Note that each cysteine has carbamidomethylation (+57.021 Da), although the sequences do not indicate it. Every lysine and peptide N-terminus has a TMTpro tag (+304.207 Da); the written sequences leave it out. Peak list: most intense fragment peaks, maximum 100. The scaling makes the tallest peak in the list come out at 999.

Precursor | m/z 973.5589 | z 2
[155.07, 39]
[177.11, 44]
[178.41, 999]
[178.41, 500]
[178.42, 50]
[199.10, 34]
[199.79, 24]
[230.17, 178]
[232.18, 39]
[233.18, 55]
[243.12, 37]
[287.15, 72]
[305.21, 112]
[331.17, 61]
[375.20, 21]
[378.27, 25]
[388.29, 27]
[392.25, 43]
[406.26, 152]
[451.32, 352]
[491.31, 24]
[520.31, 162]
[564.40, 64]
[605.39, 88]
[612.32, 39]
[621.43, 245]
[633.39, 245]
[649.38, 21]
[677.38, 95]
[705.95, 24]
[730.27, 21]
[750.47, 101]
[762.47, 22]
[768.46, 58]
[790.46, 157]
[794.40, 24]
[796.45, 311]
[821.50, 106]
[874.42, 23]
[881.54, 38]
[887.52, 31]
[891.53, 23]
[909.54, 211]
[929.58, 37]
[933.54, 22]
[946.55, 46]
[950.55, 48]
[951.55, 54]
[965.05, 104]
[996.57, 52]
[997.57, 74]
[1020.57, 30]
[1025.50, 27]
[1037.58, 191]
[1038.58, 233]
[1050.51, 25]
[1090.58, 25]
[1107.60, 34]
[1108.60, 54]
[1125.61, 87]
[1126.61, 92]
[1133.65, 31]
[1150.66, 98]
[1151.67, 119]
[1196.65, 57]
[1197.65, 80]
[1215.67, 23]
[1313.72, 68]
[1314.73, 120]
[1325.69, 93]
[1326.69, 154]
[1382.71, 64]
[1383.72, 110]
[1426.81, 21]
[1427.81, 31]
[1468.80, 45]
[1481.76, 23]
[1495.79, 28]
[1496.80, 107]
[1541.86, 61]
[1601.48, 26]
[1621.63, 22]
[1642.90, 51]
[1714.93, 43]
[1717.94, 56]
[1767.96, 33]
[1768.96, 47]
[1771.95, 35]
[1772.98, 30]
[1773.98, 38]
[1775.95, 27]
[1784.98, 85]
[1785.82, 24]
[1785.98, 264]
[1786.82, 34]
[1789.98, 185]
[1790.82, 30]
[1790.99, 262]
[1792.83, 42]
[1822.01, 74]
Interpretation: TNLYISEAEGLK
Probability correct: 99%
Close rivals: n/a
Share of listed intensity explained: 43%
Cleavages seen: 11 of 11
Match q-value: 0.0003
From protein: Sortilin-related receptor (SORL1, Q92673)
Organism: Homo sapiens
Residues the ladder does not order: none
Peaks accounted for: [(305.21, "cleaved tag"), (378.27, "a1+"), (406.26, "b1+"), (451.32, "y1+"), (520.31, "b2+"), (564.40, "y2+"), (605.39, "a3+"), (621.43, "y3+"), (633.39, "b3+"), (750.47, "y4+"), (768.46, "a4+"), (796.45, "b4+"), (821.50, "y5+"), (881.54, "a5+"), (891.53, "b5-H2O+"), (909.54, "b5+"), (950.55, "y6+"), (951.55, "y6+ iso1"), (965.05, "p-NH3++"), (996.57, "b6+"), (1037.58, "y7+"), (1038.58, "y7+ iso1"), (1107.60, "b7-H2O+"), (1125.61, "b7+"), (1126.61, "b7+ iso1"), (1150.66, "y8+"), (1151.67, "y8+ iso1"), (1196.65, "b8+"), (1197.65, "b8+ iso1"), (1313.72, "y9+"), (1325.69, "b9+"), (1382.71, "b10+"), (1426.81, "y10+"), (1427.81, "y10+ iso1"), (1495.79, "b11+")]

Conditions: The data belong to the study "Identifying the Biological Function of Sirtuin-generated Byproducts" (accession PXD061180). The sample comes from Homo sapiens. Experimental condition: strain: HCT116; material: cell lysate; extract: soluble fraction after 48-58 °C heat gradient; multiplexed treatments: water control, O-acetyl-ADP-ribose, ADP-ribose, nicotinamide, NAD, AMP (1 mM each). Digestion was done with trypsin. Acquired on Orbitrap Fusion Lumos with HCD.